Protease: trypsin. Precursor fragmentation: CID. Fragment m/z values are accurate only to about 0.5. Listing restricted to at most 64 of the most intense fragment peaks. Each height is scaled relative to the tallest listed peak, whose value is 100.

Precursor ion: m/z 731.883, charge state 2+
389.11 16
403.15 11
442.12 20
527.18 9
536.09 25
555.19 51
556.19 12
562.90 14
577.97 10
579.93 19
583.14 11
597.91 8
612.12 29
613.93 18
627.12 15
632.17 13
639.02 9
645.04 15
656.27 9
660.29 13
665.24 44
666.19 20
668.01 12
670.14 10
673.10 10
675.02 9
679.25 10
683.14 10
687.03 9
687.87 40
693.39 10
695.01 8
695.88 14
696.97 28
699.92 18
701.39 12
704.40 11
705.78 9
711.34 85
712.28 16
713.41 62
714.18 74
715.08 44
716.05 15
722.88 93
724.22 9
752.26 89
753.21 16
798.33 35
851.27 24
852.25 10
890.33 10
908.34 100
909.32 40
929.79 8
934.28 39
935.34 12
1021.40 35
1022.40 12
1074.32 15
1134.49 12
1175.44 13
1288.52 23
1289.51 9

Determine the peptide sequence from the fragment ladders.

The neutral mass calculated from the precursor m/z 731.883 and charge 2+ is 1461.751 Da.

Take water plus a proton (19.018) as the start and read the y series from the C-terminus:
y? 389.11: +370.09 = a gap, left open
y? 536.09: +146.98 = perhaps F, or M(+15.99)
y? 665.24: +129.15 = E
y? 752.26: +87.02 = S
y? 851.27: +99.01 = V
y? 908.34: +57.07 = G
y? 1021.40: +113.06 = L/I
y? 1134.49: +113.09 = L/I
Between the last y ion and the whole peptide (MH+): 328.27 = a gap, left open

b series from the N-terminal end, starting value H+ (1.007):
b? 442.12: +441.11 = a gap, left open
b? 555.19: +113.07 = L/I
b? 612.12: +56.93 = G
b? 711.34: +99.22 = V
b? 798.33: +86.99 = S
b? 1074.32: +275.99 = perhaps E + F, or E + M(+15.99), or L/I + Y (order unknown)
b? 1175.44: +101.12 = T
b? 1288.52: +113.08 = L/I
Going from the last b ion to the whole peptide (MH+ minus water): 156.23 = R

Result: [328.27]LLGVSE[146.98]TLR, incomplete where a mass is shown. Each L may be isoleucine.

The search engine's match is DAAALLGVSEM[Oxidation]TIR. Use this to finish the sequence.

DAAA accounts for the 328.27 gap (calc. 328.138).
M[Oxidation] accounts for the 146.98 gap (calc. 147.035).
Calculated mass 1461.750 Da; observed 1461.751 Da.

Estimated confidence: 0.99
Labelled peaks:
| m/z | ion |
|---|---|
| 389.11 | y3 |
| 442.12 | b5 |
| 527.18 | a6 |
| 536.09 | y4 |
| 555.19 | b6 |
| 556.19 | b6 iso1 |
| 612.12 | b7 |
| 665.24 | y5 |
| 666.19 | y5 iso1 |
| 711.34 | b8 |
| 712.28 | b8 iso1 |
| 722.88 | precursor-H2O^2 |
| 752.26 | y6 |
| 753.21 | y6 iso1 |
| 798.33 | b9 |
| 851.27 | y7 |
| 852.25 | y7 iso1 |
| 890.33 | y8-H2O |
| 908.34 | y8 |
| 909.32 | y8 iso1 |
| 1021.40 | y9 |
| 1022.40 | y9 iso1 |
| 1074.32 | b11 |
| 1134.49 | y10 |
| 1175.44 | b12 |
| 1288.52 | b13 |
| 1289.51 | b13 iso1 |